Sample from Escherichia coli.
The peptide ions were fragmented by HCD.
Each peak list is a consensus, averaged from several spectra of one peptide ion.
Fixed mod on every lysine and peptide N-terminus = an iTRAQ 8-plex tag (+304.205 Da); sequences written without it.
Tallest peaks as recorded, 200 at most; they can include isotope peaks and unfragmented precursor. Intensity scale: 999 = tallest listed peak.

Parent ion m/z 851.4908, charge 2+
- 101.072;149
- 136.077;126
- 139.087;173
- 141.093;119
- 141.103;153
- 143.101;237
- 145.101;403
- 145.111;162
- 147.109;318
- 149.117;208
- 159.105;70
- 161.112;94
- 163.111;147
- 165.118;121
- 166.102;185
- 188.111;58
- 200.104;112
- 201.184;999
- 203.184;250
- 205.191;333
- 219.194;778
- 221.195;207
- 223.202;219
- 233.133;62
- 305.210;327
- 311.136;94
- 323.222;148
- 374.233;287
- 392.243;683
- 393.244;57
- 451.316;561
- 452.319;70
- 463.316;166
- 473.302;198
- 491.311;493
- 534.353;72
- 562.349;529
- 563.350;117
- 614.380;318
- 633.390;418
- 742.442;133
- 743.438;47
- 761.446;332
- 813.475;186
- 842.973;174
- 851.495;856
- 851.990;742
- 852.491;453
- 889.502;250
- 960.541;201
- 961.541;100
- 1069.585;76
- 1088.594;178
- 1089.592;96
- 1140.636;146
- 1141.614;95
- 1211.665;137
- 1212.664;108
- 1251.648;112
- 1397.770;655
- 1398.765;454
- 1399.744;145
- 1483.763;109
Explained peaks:
- 101.07: Imm-Q
- 136.08: Imm-Y
- 200.10: internal-AQ
- 305.21: whole tag
- 392.24: b1
- 393.24: b1+i
- 451.32: y1
- 452.32: y1+i
- 463.32: a2
- 473.30: b2-H2O
- 491.31: b2
- 534.35: a3
- 562.35: b3
- 563.35: b3+i
- 614.38: y2
- 633.39: b4
- 742.44: y3
- 743.44: y3+i
- 761.45: b5
- 813.48: y4
- 842.97: precursor-NH3²⁺
- 851.50: precursor²⁺
- 851.99: precursor²⁺+i
- 852.49: precursor²⁺+2i
- 889.50: b6
- 960.54: b7
- 961.54: b7+i
- 1069.59: y6
- 1088.59: b8
- 1089.59: b8+i
- 1140.64: y7
- 1211.67: y8
- 1212.66: y8+i
- 1251.65: b9
Peptide candidates:
  SVAAQQAQYK (0.99)
Modified residues: only the fixed ones; Formula: C61[13C]14H124N20[15N]2O22; Calculated monoisotopic mass: 1700.9671 Da; Protein match: Anaerobic glycerol-3-phosphate dehydrogenase subunit C (glpC, P0A996); Protein positions: 151-160; Order not shown by the fragments: none